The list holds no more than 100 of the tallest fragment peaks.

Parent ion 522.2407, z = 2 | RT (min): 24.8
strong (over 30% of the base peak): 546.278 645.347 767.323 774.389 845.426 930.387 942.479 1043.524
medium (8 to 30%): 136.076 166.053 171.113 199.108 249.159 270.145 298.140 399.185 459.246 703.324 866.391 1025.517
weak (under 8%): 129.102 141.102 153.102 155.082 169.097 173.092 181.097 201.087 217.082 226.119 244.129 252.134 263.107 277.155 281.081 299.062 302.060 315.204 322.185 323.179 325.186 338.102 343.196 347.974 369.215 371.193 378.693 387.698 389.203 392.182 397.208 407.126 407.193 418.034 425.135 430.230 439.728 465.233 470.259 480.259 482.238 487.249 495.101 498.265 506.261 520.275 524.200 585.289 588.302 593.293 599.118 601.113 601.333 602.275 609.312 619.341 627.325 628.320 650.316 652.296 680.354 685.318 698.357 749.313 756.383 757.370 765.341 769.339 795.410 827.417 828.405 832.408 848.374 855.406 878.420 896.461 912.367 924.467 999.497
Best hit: IYDKVSGDM[Oxidation] - 99%
Mods: oxidation on M9
Calculated mass: 1042.4641 Da
Share of listed intensity explained: 26%
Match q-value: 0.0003
Protein: 14 kDa phosphohistidine phosphatase (PHPT1, Q9NRX4)
Protein's organism: Homo sapiens
Residues the ladder does not order: none
Assigned peaks:
* 166.053 = y1+
* 281.081 = y2+
* 338.102 = y3+
* 425.135 = y4+
* 524.200 = y5+
* 652.296 = y6+
* 767.323 = y7+
* 930.387 = y8+
* 277.155 = b2+
* 392.182 = b3+
* 520.275 = b4+
* 619.341 = b5+
* 878.420 = b8+
* 217.082 = y2-CH4SO+
* 407.126 = y4-H2O+
* 588.302 = y6-CH4SO+
* 703.324 = y7-CH4SO+
* 749.313 = y7-H2O+
* 866.391 = y8-CH4SO+
* 912.367 = y8-H2O+
* 601.333 = b5-H2O+
* 249.159 = a2+
* 226.119 = internal VSG-H2O
* 244.129 = internal VSG
* 315.204 = internal KVS
* 343.196 = internal DKV
* 407.193 = internal YDK
* 430.230 = internal DKVS
* 506.261 = internal YDKV
* 136.076 = imm(Y)
Apparently also in the isolation window: TPAEVSHRF/2 at m/z 522.27, with b2+ 199.108, b3+ 270.145, y2+ 322.185, b4+ 399.185, y3+ 459.246, y4+ 546.278, b6+ 585.289, y5+ 645.347, y6+ 774.389, y7+ 845.426, y8+ 942.479

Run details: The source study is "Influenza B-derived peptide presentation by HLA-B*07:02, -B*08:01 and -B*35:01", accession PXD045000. organism=Homo sapiens. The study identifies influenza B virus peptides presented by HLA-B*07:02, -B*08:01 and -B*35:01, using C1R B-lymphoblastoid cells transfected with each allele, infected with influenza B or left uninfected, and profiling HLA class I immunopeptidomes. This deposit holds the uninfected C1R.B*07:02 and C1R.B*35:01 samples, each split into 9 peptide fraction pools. Sample details: strain: C1R.B*35:01; material: B-lymphoblastoid cells; genotype: transfected with HLA-B*35:01; treatment: uninfected; extract: HLA class I peptides immunopurified with W6/32 antibody; fraction: pool 1. The analysis was done without digesting the sample with a protease. Source instrument: Q Exactive.